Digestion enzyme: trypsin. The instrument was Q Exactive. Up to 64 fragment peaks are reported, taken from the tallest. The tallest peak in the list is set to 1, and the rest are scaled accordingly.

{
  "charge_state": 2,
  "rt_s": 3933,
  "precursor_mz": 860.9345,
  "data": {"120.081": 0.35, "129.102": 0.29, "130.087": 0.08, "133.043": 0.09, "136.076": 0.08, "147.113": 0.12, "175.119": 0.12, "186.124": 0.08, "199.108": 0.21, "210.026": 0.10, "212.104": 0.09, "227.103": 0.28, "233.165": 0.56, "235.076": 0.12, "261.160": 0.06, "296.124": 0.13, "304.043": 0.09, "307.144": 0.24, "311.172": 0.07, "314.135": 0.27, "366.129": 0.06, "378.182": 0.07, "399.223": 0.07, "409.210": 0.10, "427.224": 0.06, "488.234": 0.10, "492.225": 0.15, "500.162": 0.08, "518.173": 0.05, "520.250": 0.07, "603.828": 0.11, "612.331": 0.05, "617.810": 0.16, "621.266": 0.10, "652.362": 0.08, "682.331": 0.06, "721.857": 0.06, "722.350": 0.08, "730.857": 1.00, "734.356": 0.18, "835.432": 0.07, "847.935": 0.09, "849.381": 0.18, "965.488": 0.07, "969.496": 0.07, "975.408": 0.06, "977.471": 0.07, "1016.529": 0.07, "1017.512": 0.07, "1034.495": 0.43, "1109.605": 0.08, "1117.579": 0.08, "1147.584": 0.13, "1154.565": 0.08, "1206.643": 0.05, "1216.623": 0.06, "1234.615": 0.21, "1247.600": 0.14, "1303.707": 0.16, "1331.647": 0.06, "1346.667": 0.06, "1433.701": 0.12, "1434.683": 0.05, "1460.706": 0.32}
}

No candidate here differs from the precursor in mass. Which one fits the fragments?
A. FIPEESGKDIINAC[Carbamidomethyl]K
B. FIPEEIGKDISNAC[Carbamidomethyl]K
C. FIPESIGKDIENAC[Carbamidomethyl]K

(C)
Matches (b and y ions) = 10 for A, 10 for B and 16 for C.

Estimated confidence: 99%
Fragment assignments: 120.081 imm F, 129.102 y1-H2O+, 130.087 y1-NH3+, 133.043 imm C(cam), 147.113 y1+, 186.124 internal-GK, 199.108 internal-PE-CO, 227.103 internal-PE, 233.165 a2+, 261.160 b2+, 296.124 internal-PES-H2O, 307.144 y2+, 314.135 internal-PES, 378.182 y3+, 492.225 y4+, 617.810 y11++, 621.266 y5+, 682.331 y12++, 721.857 y13-H2O++, 722.350 y13-NH3++, 730.857 y13++, 734.356 y6+, 849.381 y7+, 969.496 b9-H2O+, 977.471 y8+, 1034.495 y9+, 1147.584 y10+, 1234.615 y11+, 1460.706 y13+